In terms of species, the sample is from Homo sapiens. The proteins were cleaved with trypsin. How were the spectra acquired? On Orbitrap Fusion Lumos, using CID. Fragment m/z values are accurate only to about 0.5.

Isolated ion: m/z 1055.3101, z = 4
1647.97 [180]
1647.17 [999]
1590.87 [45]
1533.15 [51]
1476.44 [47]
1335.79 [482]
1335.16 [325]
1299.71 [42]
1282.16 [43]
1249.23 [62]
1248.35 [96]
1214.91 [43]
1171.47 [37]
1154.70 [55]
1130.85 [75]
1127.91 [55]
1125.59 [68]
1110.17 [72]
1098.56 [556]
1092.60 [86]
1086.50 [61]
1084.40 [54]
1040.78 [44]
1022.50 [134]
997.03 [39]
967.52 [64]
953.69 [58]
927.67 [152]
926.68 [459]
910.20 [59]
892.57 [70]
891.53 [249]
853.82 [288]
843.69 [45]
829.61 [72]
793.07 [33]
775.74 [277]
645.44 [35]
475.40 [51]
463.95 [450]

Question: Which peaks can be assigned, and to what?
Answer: 475.40 -> y2, 645.44 -> y4, 829.61 -> y6, 926.68 -> y7, 463.95 -> y7 2+, 1154.70 -> y9, 775.74 -> y13 2+, 853.82 -> y14 2+, 910.20 -> y15 2+, 953.69 -> y16 2+, 1040.78 -> y18 2+, 1084.40 -> y19 2+, 1171.47 -> y21 2+, 1214.91 -> y22 2+, 1110.17 -> y31 3+, 891.53 -> b6, 1299.71 -> b10, 1335.16 -> b24 2+, 1476.44 -> b27 2+, 1647.17 -> b30 2+, 1248.35 -> b23-H2O 2+, 892.57 -> b6 13C, 927.67 -> y7 13C

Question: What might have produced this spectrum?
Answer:
1. [TMT6plex]-IENFSAPPDVTTTTSSSSSSSSIRPANIDLPPSGIVK[TMT6plex] [confident]

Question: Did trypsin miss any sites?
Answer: Zero.

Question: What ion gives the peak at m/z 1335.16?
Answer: The signal at m/z 1335.16 corresponds to b24 2+, namely the first 24 residues (IENFSAPPDVTTTTSSSSSSSSIR), charge 2+.

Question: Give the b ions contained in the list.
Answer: b6, b10, b24, b27 and b30.